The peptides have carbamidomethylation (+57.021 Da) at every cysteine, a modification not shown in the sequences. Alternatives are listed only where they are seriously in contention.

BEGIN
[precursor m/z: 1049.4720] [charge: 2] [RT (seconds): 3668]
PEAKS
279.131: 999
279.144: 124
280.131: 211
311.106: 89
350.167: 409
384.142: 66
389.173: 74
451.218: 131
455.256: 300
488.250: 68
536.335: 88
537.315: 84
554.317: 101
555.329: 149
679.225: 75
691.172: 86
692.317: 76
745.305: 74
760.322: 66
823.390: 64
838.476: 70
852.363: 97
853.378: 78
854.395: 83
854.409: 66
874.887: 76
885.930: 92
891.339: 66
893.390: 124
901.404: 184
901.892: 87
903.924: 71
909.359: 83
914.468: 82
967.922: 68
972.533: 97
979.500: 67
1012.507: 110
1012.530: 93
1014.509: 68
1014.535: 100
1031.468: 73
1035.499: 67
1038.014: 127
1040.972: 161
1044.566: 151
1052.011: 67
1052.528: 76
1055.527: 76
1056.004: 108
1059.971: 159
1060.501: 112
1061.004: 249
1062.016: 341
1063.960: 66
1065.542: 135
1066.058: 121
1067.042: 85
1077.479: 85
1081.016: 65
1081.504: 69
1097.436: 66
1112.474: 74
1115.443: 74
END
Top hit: GQGVLVGNWTGDYQDGTAPY
Estimated confidence: 85%
Molecular formula: C93H132N24O32; Theoretical neutral mass: 2096.9439 Da; Error: -6.9 ppm; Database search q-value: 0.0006; Precursor neutral mass: 2096.929 Da; Order taken from the database: G1-L5, G7-T10, G11-G16, P19-Y20
Peak labels: 279.131 y2; 350.167 y3; 451.218 y4; 455.256 b5; 554.317 b6; 1012.530 b10; 1040.972 precursor-NH3(2+); 1052.528 b11-NH3

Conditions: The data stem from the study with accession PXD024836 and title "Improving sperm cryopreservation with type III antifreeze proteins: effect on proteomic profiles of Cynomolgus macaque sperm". Recorded for this sample: organism: Macaca fascicularis; material: sperm. Protein cleavage by trypsin. The peptides were measured on timsTOF Pro.